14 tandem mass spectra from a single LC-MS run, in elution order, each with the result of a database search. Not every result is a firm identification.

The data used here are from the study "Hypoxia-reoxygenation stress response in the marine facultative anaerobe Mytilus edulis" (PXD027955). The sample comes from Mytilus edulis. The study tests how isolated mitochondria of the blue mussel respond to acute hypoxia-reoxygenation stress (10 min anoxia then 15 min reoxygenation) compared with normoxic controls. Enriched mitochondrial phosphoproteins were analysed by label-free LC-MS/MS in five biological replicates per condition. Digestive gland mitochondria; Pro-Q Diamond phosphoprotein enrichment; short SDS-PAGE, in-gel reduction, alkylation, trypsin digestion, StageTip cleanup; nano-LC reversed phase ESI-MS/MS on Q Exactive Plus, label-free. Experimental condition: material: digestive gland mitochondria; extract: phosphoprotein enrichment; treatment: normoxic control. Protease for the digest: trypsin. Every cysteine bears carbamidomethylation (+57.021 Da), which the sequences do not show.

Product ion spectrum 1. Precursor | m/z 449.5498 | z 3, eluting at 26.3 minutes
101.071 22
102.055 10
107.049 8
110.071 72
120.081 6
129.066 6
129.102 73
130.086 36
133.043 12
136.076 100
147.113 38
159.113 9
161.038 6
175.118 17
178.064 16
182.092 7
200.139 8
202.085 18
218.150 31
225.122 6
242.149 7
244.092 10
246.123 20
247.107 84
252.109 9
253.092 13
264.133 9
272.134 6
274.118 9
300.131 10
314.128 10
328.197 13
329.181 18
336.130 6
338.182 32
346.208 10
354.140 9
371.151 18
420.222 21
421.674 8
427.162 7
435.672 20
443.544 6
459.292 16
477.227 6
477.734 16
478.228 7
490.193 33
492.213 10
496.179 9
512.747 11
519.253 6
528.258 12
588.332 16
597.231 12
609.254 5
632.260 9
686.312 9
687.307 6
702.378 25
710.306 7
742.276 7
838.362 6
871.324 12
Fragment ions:
147.113 → y1 +K
218.150 → y2 +A
346.208 → y3 +Q
459.292 → y4 +L
588.332 → y5 +E
702.378 → y6 +N
420.222 → y7^2 +H
477.734 → y8^2 +D
528.258 → y9^2 +T
129.102 → y1-18
130.086 → y1-17
200.139 → y2-18
328.197 → y3-18
329.181 → y3-17
519.253 → y9-18^2
274.118 → b2-18
490.193 → b4-18
314.128 → b5-18^2
742.276 → b6-17
371.151 → b6-18^2
871.324 → b7-17
435.672 → b7-18^2
492.213 → b8-18^2
101.071 → a1
264.133 → a2
443.544 → prec-18^3
242.149 → LQ internal
244.092 → NE internal
252.109 → HN internal
253.092 → DH internal
336.130 → TDH-18 internal
354.140 → TDH internal
496.179 → DHNE internal
102.055 → imm(E)
110.071 → imm(H)
136.076 → imm(Y)
Top candidate: QYTDHNELQAK
Posterior probability: 99%

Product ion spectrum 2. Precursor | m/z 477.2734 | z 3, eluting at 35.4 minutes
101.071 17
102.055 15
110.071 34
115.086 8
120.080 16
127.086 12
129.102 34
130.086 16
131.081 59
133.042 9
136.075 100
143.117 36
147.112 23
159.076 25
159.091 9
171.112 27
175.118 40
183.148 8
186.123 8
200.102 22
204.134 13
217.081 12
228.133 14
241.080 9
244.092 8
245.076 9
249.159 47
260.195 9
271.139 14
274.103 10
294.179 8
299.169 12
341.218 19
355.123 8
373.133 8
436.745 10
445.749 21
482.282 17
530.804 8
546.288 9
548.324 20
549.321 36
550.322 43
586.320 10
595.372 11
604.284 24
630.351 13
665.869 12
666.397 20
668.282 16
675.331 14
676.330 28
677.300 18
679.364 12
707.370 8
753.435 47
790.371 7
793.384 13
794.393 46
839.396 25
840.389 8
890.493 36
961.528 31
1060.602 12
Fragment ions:
175.118 → y1 +R
482.282 → y4 +GLH
595.372 → y5 +L
666.397 → y6 +A
753.435 → y7 +S
890.493 → y8 +H
445.749 → y8^2
961.528 → y9 +A
1060.602 → y10 +V
530.804 → y10^2
630.351 → y12^2 +AQ
665.869 → y13^2 +A
171.112 → b2 +VA
436.745 → y8-18^2
586.320 → y11-17^2
143.117 → a2
271.139 → AAQ internal
299.169 → AQV internal
101.071 → imm(Q)
110.071 → imm(H)
Top candidate: VAAQVAHSALGLHR
Posterior probability: 99%

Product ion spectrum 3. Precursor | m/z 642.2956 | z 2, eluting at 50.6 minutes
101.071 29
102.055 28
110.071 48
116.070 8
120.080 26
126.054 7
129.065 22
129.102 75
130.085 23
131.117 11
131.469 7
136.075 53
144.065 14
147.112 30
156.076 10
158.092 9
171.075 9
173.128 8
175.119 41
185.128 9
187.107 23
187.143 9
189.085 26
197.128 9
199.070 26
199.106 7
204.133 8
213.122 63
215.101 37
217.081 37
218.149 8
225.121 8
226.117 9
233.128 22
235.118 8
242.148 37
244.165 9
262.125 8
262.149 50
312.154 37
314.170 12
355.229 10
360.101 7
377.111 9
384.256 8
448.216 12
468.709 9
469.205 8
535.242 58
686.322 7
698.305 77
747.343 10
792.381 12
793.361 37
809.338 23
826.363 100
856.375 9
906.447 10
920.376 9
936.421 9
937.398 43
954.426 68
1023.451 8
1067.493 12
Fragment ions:
175.119 → y1 +R
262.149 → y2 +S
448.216 → y4 +GE
535.242 → y5 +S
698.305 → y6 +Y
826.363 → y7 +Q
954.426 → y8 +Q
1067.493 → y9 +L
217.081 → b2 +DT
158.092 → y1-17
809.338 → y7-17
936.421 → y8-18
937.398 → y8-17
468.709 → y8-18^2
469.205 → y8-17^2
199.070 → b2-18
312.154 → b3-18
189.085 → a2
242.148 → LQ internal
101.071 → imm(Q)
102.055 → imm(E)
136.075 → imm(Y)
Top candidate: DTLQQYSGESR
Posterior probability: 99%

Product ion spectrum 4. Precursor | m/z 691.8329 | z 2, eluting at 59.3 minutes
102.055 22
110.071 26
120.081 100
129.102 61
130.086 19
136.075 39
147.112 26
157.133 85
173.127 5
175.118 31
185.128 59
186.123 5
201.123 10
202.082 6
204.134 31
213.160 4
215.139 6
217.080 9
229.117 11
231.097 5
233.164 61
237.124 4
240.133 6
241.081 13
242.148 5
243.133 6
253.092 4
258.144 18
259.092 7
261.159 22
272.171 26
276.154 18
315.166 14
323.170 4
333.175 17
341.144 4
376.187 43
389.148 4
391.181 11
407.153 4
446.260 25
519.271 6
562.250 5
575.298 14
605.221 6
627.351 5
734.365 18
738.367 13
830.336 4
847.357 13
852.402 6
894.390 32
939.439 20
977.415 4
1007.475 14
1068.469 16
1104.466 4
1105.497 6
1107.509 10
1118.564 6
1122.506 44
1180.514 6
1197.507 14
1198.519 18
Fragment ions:
147.112 → y1 +K
276.154 → y2 +E
391.181 → y3 +D
519.271 → y4 +K
734.365 → y6 +SQ
894.390 → y7 +C
1007.475 → y8 +L
1122.506 → y9 +D
261.159 → b2 +FL
376.187 → b3 +D
1107.509 → b9
129.102 → y1-18
130.086 → y1-17
258.144 → y2-18
315.166 → y5-18^2
847.357 → b7-17
233.164 → a2
201.123 → LD-28 internal
229.117 → LD internal
389.148 → DLC internal
102.055 → imm(E)
120.081 → imm(F)
Top candidate: FLDLCSQKDEK
Posterior probability: 99%

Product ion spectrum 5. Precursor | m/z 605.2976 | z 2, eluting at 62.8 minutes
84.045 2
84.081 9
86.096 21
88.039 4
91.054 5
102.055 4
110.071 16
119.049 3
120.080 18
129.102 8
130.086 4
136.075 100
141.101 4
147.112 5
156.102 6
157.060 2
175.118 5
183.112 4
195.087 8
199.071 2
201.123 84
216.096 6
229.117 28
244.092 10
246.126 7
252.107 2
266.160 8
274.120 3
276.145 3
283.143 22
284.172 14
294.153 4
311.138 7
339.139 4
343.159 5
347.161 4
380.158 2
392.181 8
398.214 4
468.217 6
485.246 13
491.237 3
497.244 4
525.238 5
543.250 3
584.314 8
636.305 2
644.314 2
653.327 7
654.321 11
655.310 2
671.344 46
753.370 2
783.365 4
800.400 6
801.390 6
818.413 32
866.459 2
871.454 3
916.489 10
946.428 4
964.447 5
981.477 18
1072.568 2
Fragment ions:
147.112 → y1 +K
284.172 → y2 +H
398.214 → y3 +N
485.246 → y4 +S
584.314 → y5 +V
671.344 → y6 +S
818.413 → y7 +F
981.477 → y8 +Y
491.237 → y8^2
229.117 → b2 +DI
392.181 → b3 +Y
129.102 → y1-18
130.086 → y1-17
266.160 → y2-18
468.217 → y4-17
654.321 → y6-17
800.400 → y7-18
801.390 → y7-17
964.447 → y8-17
88.039 → a1
201.123 → a2
252.107 → NH internal
283.143 → YF-28 internal
311.138 → YF internal
339.139 → SNH internal
84.081 → imm(K-17)
86.096 → imm(L/I)
110.071 → imm(H)
120.080 → imm(F)
136.075 → imm(Y)
Top candidate: DIYFSVSNHK
Posterior probability: 99%

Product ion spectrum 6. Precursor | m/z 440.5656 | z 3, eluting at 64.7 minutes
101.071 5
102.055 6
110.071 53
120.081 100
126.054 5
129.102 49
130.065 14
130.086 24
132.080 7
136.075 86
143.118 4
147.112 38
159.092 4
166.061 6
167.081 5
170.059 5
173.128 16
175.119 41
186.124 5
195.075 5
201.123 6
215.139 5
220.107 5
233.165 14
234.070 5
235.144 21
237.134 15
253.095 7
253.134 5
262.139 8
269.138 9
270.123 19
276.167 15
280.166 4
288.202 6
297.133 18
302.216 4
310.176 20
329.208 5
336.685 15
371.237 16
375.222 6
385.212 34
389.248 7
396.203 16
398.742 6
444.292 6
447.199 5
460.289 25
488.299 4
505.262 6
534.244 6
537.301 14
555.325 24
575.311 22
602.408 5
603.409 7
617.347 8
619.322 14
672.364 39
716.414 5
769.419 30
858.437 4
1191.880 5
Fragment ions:
175.119 → y1 +R
276.167 → y2 +T
389.248 → y3 +L
460.289 → y4 +A
575.311 → y5 +D
672.364 → y6 +P
336.685 → y6^2
769.419 → y7 +P
385.212 → y7^2
371.237 → y3-18
186.124 → y3-18^2
297.133 → b2-18
396.203 → b3-18
534.244 → b4-17
101.071 → a1
447.199 → HPPD internal
110.071 → imm(H)
159.092 → imm(W)
Top candidate: QWVHPPDALTR
Posterior probability: 99%

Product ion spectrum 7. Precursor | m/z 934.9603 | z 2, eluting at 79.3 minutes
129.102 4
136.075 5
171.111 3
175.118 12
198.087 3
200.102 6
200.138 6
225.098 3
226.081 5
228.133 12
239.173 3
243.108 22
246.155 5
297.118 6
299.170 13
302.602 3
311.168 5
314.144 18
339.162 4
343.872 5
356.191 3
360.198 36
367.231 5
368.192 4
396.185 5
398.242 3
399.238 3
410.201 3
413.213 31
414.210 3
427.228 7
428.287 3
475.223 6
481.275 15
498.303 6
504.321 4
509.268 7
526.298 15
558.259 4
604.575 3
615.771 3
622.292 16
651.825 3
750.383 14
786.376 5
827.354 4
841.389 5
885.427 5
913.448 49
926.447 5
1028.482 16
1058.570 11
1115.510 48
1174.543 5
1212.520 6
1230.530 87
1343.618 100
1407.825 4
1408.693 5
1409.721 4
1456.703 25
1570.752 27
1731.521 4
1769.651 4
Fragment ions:
175.118 → y1 +R
246.155 → y2 +A
360.198 → y3 +N
475.223 → y4 +D
622.292 → y5 +F
750.383 → y6 +K
913.448 → y7 +Y
1028.482 → y8 +D
1115.510 → y9 +S
558.259 → y9^2
1230.530 → y10 +D
615.771 → y10^2
1343.618 → y11 +L
1456.703 → y12 +I
1570.752 → y13 +N
885.427 → y15^2 +AQ
171.111 → b2 +VA
299.170 → b3 +Q
413.213 → b4 +N
526.298 → b5 +I
1212.520 → y10-18
841.389 → y14-17^2
396.185 → b4-17
509.268 → b5-17
498.303 → a5
926.447 → prec-17^2
200.102 → AQ internal
200.138 → NI-28 internal
228.133 → NI internal
243.108 → QN internal
314.144 → AQN internal
356.191 → QNI internal
427.228 → AQNI internal
136.075 → imm(Y)
Top candidate: VAQNILDSDYKFDNAR
Posterior probability: 99%

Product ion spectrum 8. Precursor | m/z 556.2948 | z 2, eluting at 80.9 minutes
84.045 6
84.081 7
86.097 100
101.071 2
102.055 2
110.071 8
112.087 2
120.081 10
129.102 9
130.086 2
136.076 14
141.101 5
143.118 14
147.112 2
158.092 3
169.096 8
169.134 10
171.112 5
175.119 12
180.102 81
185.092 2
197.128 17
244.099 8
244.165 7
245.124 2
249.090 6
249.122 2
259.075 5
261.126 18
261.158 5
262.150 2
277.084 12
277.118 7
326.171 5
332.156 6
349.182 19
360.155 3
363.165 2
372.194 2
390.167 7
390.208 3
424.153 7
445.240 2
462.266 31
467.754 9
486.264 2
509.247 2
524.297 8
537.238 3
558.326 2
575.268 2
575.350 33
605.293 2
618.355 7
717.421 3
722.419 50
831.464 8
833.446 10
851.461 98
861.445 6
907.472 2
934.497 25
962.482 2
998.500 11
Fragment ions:
175.119 → y1 +R
262.150 → y2 +S
349.182 → y3 +S
462.266 → y4 +L
575.350 → y5 +L
722.419 → y6 +F
851.461 → y7 +E
998.500 → y8 +M[+15.9949]
261.126 → b2 +IM[+15.9949]
390.167 → b3 +E
537.238 → b4 +F
158.092 → y1-17
245.124 → y2-17
332.156 → y3-17
445.240 → y4-17
558.326 → y5-17
833.446 → y7-18
934.497 → y8-64
197.128 → b2-64
326.171 → b3-64
524.297 → prec-64^2
249.090 → M[+15.9949]E-28 internal
249.122 → EF-28 internal
259.075 → M[+15.9949]E-18 internal
261.158 → FL internal
277.084 → M[+15.9949]E internal
277.118 → EF internal
424.153 → M[+15.9949]EF internal
84.045 → imm(E-18)
86.097 → imm(L/I)
102.055 → imm(E)
112.087 → imm(R-17)
120.081 → imm(F)
Top candidate: IM[+15.9949]EFLLSSR
Posterior probability: 99%

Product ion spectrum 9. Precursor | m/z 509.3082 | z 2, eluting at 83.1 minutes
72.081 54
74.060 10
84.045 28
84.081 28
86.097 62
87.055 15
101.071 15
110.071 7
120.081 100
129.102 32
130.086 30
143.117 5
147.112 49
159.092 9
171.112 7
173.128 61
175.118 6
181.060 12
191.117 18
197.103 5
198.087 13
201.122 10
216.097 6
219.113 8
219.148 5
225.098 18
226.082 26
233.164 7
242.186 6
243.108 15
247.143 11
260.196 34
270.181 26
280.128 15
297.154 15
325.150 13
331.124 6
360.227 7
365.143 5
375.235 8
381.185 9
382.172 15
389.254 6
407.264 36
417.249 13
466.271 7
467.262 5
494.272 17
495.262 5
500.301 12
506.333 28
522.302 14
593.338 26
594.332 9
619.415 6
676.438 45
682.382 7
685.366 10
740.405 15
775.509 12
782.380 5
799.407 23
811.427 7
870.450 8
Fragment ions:
147.112 → y1 +K
260.196 → y2 +L
407.264 → y3 +F
506.333 → y4 +V
619.415 → y5 +I
676.438 → y6 +G
775.509 → y7 +V
243.108 → b2 +QN
129.102 → y1-18
130.086 → y1-17
242.186 → y2-18
389.254 → y3-18
225.098 → b2-18
226.082 → b2-17
325.150 → b3-17
381.185 → b4-18
382.172 → b4-17
494.272 → b5-18
593.338 → b6-18
740.405 → b7-18
101.071 → a1
500.301 → prec-18^2
143.117 → GI-28 internal
171.112 → GI internal
219.148 → VF-28 internal
247.143 → VF internal
270.181 → VGI internal
360.227 → IVF internal
417.249 → GIVF internal
72.081 → imm(V)
84.045 → imm(Q-17)
84.081 → imm(K-17)
86.097 → imm(L/I)
87.055 → imm(N)
120.081 → imm(F)
Top candidate: QNVGIVFLK
Posterior probability: 99%

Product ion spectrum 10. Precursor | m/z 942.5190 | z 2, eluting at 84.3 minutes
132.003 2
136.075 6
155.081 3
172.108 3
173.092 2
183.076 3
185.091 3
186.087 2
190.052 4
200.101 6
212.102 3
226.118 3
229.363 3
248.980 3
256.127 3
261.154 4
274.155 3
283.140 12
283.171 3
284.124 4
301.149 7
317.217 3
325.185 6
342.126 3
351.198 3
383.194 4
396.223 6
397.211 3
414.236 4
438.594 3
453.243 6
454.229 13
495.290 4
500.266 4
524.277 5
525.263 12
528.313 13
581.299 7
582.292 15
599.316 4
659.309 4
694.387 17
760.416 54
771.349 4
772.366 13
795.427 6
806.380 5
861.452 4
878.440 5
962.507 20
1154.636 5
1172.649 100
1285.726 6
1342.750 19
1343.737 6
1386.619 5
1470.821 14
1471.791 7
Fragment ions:
261.154 → y2 +NK
760.416 → y7
861.452 → y8 +T
962.507 → y9 +T
1172.649 → y11 +PI
1285.726 → y12 +L
1342.750 → y13 +G
1470.821 → y15 +GA
200.101 → b2 +QA
301.149 → b3 +T
414.236 → b4 +L
599.316 → b7 +GAG
1154.636 → y11-18
183.076 → b2-17
283.140 → b3-18
284.124 → b3-17
396.223 → b4-18
397.211 → b4-17
453.243 → b5-18
454.229 → b5-17
524.277 → b6-18
525.263 → b6-17
581.299 → b7-18
582.292 → b7-17
694.387 → b8-18
172.108 → a2
155.081 → AT-18 internal
173.092 → AT internal
186.087 → GAG internal
500.266 → PTTTV internal
Top candidate: QATLGAGLPITTPTTTVNK
Posterior probability: 90%

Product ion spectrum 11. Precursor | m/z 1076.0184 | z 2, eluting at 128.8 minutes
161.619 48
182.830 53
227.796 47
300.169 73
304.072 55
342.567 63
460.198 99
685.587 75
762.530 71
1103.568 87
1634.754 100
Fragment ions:
1103.568 → y10
300.169 → b2 +IW
460.198 → b3 +C
Top candidate: IWCFGPEGTGPNLLM[+15.9949]DVTK
Posterior probability: 60%

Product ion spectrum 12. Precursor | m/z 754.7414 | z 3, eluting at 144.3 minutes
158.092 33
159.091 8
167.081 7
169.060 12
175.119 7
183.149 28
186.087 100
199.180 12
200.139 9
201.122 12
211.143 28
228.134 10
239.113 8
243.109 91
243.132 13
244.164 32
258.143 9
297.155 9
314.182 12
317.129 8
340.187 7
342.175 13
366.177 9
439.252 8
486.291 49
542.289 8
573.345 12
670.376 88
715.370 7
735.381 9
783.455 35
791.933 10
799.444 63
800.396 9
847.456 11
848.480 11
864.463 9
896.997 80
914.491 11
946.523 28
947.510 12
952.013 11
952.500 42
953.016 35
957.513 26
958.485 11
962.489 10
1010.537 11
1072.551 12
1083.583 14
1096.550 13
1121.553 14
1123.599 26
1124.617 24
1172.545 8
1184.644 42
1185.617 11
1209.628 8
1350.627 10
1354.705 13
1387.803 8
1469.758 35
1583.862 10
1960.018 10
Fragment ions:
486.291 → y4
670.376 → y6 +PS
783.455 → y7 +L
946.523 → y8 +Y
1083.583 → y9 +H
542.289 → y9^2
1184.644 → y10 +T
1469.758 → y13 +DAV
735.381 → y13^2
791.933 → y14^2 +I
848.480 → y15^2 +L
896.997 → y16^2 +P
186.087 → b2 +NA
243.109 → b3 +G
342.175 → b4 +V
258.143 → y2-18
952.013 → y17-18^2
952.500 → y17-17^2
169.060 → b2-17
962.489 → b10-17
158.092 → a2
314.182 → a4
183.149 → PL-28 internal
200.139 → VQ-28 internal
201.122 → VT internal
211.143 → PL internal
228.134 → VQ internal
239.113 → TH internal
243.132 → LE internal
340.187 → PLE internal
439.252 → PLID internal
Top candidate: NAGVQPLIDAVTHYLPSPLEK
Posterior probability: 99%

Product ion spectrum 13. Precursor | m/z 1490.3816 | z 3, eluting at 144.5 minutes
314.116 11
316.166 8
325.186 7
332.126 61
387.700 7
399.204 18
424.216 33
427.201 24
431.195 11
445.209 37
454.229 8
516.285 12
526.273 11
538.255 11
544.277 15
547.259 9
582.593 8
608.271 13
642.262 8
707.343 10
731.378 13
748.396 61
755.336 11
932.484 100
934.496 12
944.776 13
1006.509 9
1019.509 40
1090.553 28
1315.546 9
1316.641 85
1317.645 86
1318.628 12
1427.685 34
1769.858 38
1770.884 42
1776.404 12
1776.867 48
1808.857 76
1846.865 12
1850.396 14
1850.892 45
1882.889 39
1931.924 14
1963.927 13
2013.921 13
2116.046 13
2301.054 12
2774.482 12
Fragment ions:
424.216 → y4
538.255 → y5 +N
748.396 → y7 +PL
932.484 → y9 +PS
1019.509 → y10 +S
1090.553 → y11 +A
1316.641 → y13 +PE
1769.858 → y17
332.126 → b3 +EMA
445.209 → b4 +L
544.277 → b5 +V
707.343 → b6 +Y
1427.685 → y14-17
314.116 → b3-18
427.201 → b4-18
1808.857 → b32-18^2
516.285 → a5
316.166 → MAL internal
325.186 → VQP internal
454.229 → PEVQ internal
1317.645 → y13 iso1
Top candidate: EMALVYFPSPEIDIDRPAM[+15.9949]YPFTPEVQPEASPSPLNYGGK
Posterior probability: 90%

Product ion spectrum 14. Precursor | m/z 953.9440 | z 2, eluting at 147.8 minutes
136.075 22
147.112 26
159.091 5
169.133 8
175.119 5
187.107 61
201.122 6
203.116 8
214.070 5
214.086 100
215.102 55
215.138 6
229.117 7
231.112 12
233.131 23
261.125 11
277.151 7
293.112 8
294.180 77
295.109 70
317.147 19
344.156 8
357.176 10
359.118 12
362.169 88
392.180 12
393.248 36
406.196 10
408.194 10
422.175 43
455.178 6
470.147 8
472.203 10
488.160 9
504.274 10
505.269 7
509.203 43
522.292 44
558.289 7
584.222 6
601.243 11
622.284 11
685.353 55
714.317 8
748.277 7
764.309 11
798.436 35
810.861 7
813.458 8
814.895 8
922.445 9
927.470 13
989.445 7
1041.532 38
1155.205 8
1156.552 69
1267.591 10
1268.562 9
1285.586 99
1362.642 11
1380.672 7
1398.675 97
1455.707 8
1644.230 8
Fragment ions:
147.112 → y1 +K
294.180 → y2 +F
393.248 → y3 +V
522.292 → y4 +E
685.353 → y5 +Y
798.436 → y6 +L
927.470 → y7 +E
1041.532 → y8 +N
1156.552 → y9 +D
1285.586 → y10 +E
1398.675 → y11 +L
215.102 → b2 +DV
362.169 → b3 +F
509.203 → b4 +M[+15.9949]
622.284 → b5 +L
277.151 → y2-17
504.274 → y4-18
505.269 → y4-17
1267.591 → y10-18
1268.562 → y10-17
1380.672 → y11-18
344.156 → b3-18
558.289 → b5-64
187.107 → a2
201.122 → EV-28 internal
229.117 → EV internal
233.131 → M[+15.9949]L-28 internal
261.125 → M[+15.9949]L internal
293.112 → YE internal
295.109 → FM[+15.9949] internal
357.176 → NEL internal
359.118 → EDN internal
392.180 → YEV internal
406.196 → ELY internal
408.194 → FM[+15.9949]L internal
472.203 → LEDN internal
488.160 → EDNE internal
136.075 → imm(Y)
Top candidate: DVFM[+15.9949]LEDNELYEVFK
Posterior probability: 99%